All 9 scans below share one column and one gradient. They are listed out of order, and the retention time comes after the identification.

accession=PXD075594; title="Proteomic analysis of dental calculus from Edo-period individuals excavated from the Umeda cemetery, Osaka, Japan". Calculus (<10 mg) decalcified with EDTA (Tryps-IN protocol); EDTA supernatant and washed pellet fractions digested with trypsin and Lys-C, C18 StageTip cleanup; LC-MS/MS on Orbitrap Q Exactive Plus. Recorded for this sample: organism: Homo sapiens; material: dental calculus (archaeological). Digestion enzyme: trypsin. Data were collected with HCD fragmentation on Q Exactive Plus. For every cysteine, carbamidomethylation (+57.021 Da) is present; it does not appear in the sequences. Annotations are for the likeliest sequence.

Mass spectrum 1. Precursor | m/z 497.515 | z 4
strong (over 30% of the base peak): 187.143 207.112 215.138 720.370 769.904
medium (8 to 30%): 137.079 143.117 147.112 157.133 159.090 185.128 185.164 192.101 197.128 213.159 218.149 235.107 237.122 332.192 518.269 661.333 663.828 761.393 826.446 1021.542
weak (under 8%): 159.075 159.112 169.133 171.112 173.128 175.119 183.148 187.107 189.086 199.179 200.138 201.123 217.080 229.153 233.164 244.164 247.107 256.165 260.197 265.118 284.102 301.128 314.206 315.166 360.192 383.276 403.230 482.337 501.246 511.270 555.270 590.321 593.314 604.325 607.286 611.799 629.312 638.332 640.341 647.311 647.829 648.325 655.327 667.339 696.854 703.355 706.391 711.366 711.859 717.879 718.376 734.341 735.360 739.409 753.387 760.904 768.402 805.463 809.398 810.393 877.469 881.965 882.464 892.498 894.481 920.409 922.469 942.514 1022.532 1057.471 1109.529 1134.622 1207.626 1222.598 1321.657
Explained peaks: 147.112 y1, 218.149 y2, 332.192 y3, 518.269 y4, 647.311 y5, 734.341 y6, 920.409 y8, 1057.471 y9, 607.286 y10(2+), 663.828 y11(2+), 720.370 y12(2+), 769.904 y13(2+), 826.446 y14(2+), 235.107 b2, 200.138 y2-H2O, 201.123 y2-NH3, 315.166 y3-NH3, 501.246 y4-NH3, 711.366 y12-H2O(2+), 711.859 y12-NH3(2+), 760.904 y13-H2O(2+), 761.393 y13-NH3(2+), 207.112 a2, 185.164 internal LV-CO, 187.143 internal TL-CO, 189.086 internal ES-CO, 197.128 internal TL-H2O, 213.159 internal LV, 215.138 internal TL, 217.080 internal ES, 237.122 internal YT-CO, 247.107 internal YT-H2O, 265.118 internal YT, 301.128 internal WN, 314.206 internal TLV, 383.276 internal LLR, 159.090 imm. W
Shortlist:
#1 AYTLVLLRHGESEWNAK (99%)
RT (min): 82.3

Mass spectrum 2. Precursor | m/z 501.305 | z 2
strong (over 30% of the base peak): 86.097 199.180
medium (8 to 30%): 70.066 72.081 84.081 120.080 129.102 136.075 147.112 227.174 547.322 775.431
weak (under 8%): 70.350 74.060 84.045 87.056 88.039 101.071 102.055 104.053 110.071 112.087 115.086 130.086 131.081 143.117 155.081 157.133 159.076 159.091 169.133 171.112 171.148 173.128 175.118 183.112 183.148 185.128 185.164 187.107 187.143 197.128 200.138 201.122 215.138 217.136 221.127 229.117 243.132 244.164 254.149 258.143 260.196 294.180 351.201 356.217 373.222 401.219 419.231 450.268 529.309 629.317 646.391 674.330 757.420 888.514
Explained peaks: 147.112 y1, 294.180 y2, 351.201 y3, 450.268 y4, 547.322 y5, 646.391 y6, 775.431 y7, 888.514 y8, 227.174 b2, 356.217 b3, 129.102 y1-H2O, 130.086 y1-NH3, 757.420 y7-H2O, 199.180 a2, 169.133 internal VP-CO, 197.128 internal VP, 201.122 internal EV-CO, 215.138 internal IE-CO, 229.117 internal EV, 243.132 internal IE, 254.149 internal PVG, 401.219 internal PVGF, 70.066 imm. P, 72.081 imm. V, 84.045 imm. E-H2O, 84.081 imm. K-NH3, 86.097 imm. L/I, 102.055 imm. E, 120.080 imm. F
Shortlist:
#1 LIEVPVGFK (99%)
RT (min): 92.6

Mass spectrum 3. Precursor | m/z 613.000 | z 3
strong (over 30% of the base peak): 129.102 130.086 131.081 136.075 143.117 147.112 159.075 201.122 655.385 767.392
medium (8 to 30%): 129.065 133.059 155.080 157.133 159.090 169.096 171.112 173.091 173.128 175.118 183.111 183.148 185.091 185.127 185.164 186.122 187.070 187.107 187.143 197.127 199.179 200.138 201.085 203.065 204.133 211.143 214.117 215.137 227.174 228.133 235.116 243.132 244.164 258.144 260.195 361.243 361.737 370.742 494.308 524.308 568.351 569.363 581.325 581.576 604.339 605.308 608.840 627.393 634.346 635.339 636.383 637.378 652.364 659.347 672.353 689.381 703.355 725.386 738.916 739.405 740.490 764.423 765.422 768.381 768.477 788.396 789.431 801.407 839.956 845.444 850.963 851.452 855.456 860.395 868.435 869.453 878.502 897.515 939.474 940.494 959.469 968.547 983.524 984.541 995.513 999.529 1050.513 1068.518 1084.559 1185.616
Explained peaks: 147.112 y1, 260.195 y2, 494.308 y4, 636.383 y6, 765.422 y7, 878.502 y8, 689.381 y12(2+), 738.916 y13(2+), 789.431 y14(2+), 839.956 y15(2+), 159.075 b2, 860.395 b8, 959.469 b9, 672.353 b13(2+), 129.102 y1-H2O, 130.086 y1-NH3, 131.081 a2
Shortlist:
#1 SATTVDREVLEAAPHLK (99%)
Likely also present: ALRVQSIEATDQYTLK/3 at m/z 612.67, with 185.127 b2, 361.243 y3, 524.308 y4, 568.351 b5, 652.364 y5, 655.385 b6, 767.392 y6, 868.435 y7, 897.515 b8, 939.474 y8, 968.547 b9, 1068.518 y9
RT (min): 72.6

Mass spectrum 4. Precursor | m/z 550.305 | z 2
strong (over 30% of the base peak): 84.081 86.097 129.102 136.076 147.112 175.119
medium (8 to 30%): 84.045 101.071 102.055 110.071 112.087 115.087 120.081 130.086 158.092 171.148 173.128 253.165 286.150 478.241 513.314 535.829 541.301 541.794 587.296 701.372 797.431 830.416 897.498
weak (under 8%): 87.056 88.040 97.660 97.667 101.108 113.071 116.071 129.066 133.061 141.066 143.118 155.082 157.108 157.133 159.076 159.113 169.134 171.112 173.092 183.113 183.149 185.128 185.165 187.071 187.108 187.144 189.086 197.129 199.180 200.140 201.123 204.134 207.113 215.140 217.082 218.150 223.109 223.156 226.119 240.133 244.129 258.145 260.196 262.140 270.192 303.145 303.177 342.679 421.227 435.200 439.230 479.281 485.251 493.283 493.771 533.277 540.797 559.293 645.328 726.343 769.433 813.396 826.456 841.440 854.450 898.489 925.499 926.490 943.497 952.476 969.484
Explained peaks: 175.119 y1, 303.177 y3, 513.314 y5, 701.372 y7, 830.416 y8, 270.192 b2, 587.296 b5, 342.679 b6(2+), 797.431 b7, 854.450 b8, 925.499 b9, 157.108 y1-H2O, 158.092 y1-NH3, 286.150 y3-NH3, 813.396 y8-NH3, 969.484 y9-NH3, 485.251 y9-NH3(2+), 253.165 b2-NH3, 439.230 b4-NH3, 769.433 a7, 826.456 a8, 897.498 a9, 541.301 precursor-H2O(2+), 541.794 precursor-NH3(2+), 84.045 imm. E-H2O, 86.097 imm. L/I, 102.055 imm. E, 112.087 imm. R-NH3
Shortlist:
#1 LREGMPIGAR (99%)
RT (min): 38.4

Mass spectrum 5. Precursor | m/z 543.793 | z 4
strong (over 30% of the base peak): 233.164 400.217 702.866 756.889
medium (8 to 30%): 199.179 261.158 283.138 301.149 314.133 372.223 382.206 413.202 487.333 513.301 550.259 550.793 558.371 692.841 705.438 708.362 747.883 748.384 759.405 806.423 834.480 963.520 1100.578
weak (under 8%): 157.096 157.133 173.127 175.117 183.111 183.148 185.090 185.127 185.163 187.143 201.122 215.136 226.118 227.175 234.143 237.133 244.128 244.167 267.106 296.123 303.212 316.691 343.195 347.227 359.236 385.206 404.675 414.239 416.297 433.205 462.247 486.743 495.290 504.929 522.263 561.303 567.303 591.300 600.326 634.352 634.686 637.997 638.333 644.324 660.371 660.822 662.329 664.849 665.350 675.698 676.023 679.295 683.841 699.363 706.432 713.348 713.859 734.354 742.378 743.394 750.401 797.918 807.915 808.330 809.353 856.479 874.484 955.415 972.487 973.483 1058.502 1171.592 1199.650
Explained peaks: 303.212 y2, 416.297 y3, 487.333 y4, 244.167 y4(2+), 558.371 y5, 705.438 y6, 834.480 y7, 963.520 y8, 1100.578 y9, 550.793 y9(2+), 1199.650 y10, 600.326 y10(2+), 664.849 y11(2+), 708.362 y12(2+), 756.889 y13(2+), 504.929 y13(3+), 806.423 y14(2+), 637.997 y17(3+), 675.698 y18(3+), 261.158 b2, 433.205 b4, 561.303 b5, 660.371 b6, 973.483 b9, 734.354 b13(2+), 699.363 y12-H2O(2+), 747.883 y13-H2O(2+), 748.384 y13-NH3(2+), 797.918 y14-NH3(2+), 660.822 b12-H2O(2+), 233.164 a2, 157.096 internal PS-CO, 157.133 internal AL-CO, 185.090 internal PS, 185.127 internal AL, 237.133 internal VH, 244.128 internal DK, 267.106 internal HE, 296.123 internal PSE-H2O, 301.149 internal GDK, 314.133 internal PSE, 343.195 internal DKV, 400.217 internal GDKV, 413.202 internal VPSE, 550.259 internal PSEVH, 638.333 y17(3+) isotope, 665.350 y11(2+) isotope
Shortlist:
#1 FLGDKVPSEVHEEFAALRK (99%)
RT (min): 89.3

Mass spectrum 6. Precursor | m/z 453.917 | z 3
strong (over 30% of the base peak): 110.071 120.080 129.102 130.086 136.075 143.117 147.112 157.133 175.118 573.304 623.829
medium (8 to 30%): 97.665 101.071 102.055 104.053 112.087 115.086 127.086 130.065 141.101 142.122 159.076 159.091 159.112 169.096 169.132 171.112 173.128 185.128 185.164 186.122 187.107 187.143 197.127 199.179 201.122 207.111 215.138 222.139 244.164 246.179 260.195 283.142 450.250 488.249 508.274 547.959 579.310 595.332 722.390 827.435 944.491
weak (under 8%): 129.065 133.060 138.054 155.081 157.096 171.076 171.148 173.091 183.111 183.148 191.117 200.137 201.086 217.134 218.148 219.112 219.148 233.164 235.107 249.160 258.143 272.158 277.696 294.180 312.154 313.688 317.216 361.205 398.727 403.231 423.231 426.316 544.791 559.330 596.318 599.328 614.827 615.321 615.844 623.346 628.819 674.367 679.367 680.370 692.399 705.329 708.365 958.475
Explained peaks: 175.118 y1, 403.231 y3, 559.330 y4, 488.249 y8(2+), 544.791 y9(2+), 623.829 y11(2+), 215.138 b2, 272.158 b3, 573.304 b6, 827.435 y7-NH3, 958.475 y8-NH3, 614.827 y11-H2O(2+), 615.321 y11-NH3(2+), 197.127 b2-H2O, 187.143 a2, 244.164 a3, 680.370 precursor(2+), 102.055 imm. E, 104.053 imm. M, 112.087 imm. R-NH3
Shortlist:
#1 ITGLMGVERVER (99%)
RT (min): 62.6

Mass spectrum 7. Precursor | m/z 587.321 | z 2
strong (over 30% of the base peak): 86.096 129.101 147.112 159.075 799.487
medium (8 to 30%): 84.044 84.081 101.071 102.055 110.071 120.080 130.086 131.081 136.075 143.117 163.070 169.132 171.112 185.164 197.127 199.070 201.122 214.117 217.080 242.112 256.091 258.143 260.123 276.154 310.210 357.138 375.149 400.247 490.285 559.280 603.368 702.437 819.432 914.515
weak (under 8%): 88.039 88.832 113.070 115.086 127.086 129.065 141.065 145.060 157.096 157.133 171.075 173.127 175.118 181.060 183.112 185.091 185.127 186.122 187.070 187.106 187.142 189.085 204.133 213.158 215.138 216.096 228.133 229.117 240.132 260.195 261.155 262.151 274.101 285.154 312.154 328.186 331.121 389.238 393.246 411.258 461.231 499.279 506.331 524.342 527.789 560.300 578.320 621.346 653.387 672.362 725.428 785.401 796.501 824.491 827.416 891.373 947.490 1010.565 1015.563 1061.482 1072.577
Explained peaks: 147.112 y1, 276.154 y2, 389.238 y3, 490.285 y4, 603.368 y5, 702.437 y6, 799.487 y7, 400.247 y7(2+), 914.515 y8, 1015.563 y9, 1072.577 y10, 159.075 b2, 260.123 b3, 375.149 b4, 785.401 b8, 129.101 y1-H2O, 130.086 y1-NH3, 258.143 y2-H2O, 499.279 y9-H2O(2+), 527.789 y10-H2O(2+), 141.065 b2-H2O, 242.112 b3-H2O, 357.138 b4-H2O, 131.081 a2, 169.132 internal PV-CO, 185.164 internal VL-CO, 187.142 internal LT-CO, 189.085 internal TD-CO, 197.127 internal PV, 199.070 internal TD-H2O, 213.158 internal VL, 215.138 internal LT, 217.080 internal TD, 256.091 internal GTD-H2O, 274.101 internal GTD, 310.210 internal PVL, 312.154 internal DPV, 411.258 internal PVLT, 524.342 internal PVLTL, 653.387 internal PVLTLE, 84.044 imm. E-H2O, 84.081 imm. K-NH3, 86.096 imm. L/I, 88.039 imm. D, 102.055 imm. E
Shortlist:
#1 TGTDPVLTLEK (99%)
RT (min): 65.6

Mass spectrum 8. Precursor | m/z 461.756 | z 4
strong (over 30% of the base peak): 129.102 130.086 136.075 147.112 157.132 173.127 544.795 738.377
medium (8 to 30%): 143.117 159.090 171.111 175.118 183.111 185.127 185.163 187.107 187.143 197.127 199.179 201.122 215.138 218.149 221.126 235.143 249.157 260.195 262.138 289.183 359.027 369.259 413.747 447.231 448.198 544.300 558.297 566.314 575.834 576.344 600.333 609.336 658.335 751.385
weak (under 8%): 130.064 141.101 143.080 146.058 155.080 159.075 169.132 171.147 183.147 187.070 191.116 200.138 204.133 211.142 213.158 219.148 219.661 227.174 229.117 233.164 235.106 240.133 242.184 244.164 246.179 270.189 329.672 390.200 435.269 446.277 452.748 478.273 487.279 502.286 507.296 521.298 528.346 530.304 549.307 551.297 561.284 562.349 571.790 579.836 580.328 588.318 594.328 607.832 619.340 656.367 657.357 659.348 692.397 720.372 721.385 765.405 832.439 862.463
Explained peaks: 147.112 y1, 262.138 y2, 448.198 y4, 561.284 y5, 658.335 y6, 329.672 y6(2+), 738.377 y13(2+), 369.259 b3, 413.747 b7(2+), 487.279 b8(2+), 544.300 b9(2+), 129.102 y1-H2O, 130.086 y1-NH3, 478.273 b8-H2O(2+)
Shortlist:
#1 RVLVRSDFNVPLDADK (99%)
RT (min): 76.8

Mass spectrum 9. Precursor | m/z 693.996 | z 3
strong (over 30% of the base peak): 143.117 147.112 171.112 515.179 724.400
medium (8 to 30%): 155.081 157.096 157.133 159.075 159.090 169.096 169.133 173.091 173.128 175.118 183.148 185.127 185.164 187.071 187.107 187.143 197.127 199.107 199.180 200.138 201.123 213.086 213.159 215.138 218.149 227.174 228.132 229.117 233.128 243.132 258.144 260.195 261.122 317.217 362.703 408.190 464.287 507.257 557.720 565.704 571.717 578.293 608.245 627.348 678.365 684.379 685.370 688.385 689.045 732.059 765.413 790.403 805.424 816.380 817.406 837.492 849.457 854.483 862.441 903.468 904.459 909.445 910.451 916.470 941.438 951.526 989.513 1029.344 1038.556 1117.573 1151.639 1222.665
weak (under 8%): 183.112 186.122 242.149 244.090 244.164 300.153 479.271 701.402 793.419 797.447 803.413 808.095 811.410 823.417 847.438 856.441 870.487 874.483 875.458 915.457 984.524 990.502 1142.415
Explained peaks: 147.112 y1, 218.149 y2, 317.217 y3, 464.287 y4, 627.348 y5, 724.400 y6, 362.703 y6(2+), 941.438 y17(2+), 199.107 b2, 565.704 b11(2+), 200.138 y2-H2O, 201.123 y2-NH3, 171.112 a2, 408.190 internal PYF, 507.257 internal PYFV, 578.293 internal PYFVA
Shortlist:
#1 TPDSTHDM(+15.99)GGDIIPYFVAK (99%)
Likely also present: AVEDAGAVFAISPGLHESLAK/3 at m/z 694.70, with 300.153 b3, 797.447 y7, 951.526 y9, 1038.556 y10, 1151.639 y11
RT (min): 97.5